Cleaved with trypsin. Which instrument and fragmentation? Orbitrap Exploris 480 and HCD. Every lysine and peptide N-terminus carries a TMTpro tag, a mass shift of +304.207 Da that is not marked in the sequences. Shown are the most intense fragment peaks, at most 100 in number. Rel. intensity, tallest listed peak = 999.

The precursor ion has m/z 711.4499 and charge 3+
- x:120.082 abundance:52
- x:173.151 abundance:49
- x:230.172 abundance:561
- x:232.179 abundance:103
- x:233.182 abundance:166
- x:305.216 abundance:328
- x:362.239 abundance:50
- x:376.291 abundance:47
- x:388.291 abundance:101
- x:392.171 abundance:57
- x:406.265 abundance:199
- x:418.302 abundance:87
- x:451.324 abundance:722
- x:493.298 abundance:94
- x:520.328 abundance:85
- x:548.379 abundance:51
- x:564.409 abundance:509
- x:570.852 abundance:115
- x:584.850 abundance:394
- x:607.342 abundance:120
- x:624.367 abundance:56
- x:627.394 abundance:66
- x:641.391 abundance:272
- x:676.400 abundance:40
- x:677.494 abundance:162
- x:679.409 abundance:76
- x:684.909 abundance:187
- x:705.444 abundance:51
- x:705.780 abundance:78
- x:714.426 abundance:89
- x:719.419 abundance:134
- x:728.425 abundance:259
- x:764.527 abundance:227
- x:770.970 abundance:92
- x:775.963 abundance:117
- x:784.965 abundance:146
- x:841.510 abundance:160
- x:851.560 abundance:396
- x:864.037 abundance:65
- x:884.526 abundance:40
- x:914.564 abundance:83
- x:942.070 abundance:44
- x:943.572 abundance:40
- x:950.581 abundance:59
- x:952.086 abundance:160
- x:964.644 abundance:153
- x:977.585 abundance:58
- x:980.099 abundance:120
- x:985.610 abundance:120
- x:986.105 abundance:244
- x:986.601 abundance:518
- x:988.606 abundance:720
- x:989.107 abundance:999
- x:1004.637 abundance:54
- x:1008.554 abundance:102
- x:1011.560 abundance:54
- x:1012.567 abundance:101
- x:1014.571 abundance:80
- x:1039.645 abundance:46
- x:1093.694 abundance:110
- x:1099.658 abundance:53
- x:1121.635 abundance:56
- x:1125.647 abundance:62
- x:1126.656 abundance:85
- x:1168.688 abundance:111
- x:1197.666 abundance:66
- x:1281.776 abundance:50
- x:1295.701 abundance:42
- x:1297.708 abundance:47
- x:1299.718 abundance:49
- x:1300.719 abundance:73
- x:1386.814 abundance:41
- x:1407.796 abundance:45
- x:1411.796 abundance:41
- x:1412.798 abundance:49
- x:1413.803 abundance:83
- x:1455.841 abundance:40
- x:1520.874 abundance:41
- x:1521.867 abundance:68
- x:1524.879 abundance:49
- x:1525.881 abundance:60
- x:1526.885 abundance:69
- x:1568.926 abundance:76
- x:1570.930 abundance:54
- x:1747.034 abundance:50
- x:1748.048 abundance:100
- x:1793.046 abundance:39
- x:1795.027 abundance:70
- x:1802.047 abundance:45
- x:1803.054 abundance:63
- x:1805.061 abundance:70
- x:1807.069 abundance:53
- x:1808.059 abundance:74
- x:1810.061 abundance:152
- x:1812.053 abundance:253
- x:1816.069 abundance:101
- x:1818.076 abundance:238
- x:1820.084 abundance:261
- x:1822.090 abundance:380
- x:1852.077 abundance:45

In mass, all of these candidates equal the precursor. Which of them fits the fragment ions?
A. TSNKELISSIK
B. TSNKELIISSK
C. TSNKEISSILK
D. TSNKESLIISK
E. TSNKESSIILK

Candidate C.

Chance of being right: 0.99
Assignments: 305.216 = tag ion, 406.265 = b1, 451.324 = y1, 493.298 = b2, 520.328 = b4(2+), 564.409 = y2, 584.850 = b5(2+), 607.342 = b3, 641.391 = b6(2+), 676.400 = b7-NH3(2+), 677.494 = y3, 684.909 = b7(2+), 705.444 = precursor-H2O(3+), 705.780 = precursor-H2O(3+) iso1, 719.419 = b8-H2O(2+), 728.425 = b8(2+), 764.527 = y4, 775.963 = b9-H2O(2+), 784.965 = b9(2+), 841.510 = b10(2+), 851.560 = y5, 864.037 = y10(2+), 964.644 = y6, 1039.645 = b4, 1093.694 = y7, 1168.688 = b5, 1281.776 = b6, 1455.841 = b8, 1568.926 = b9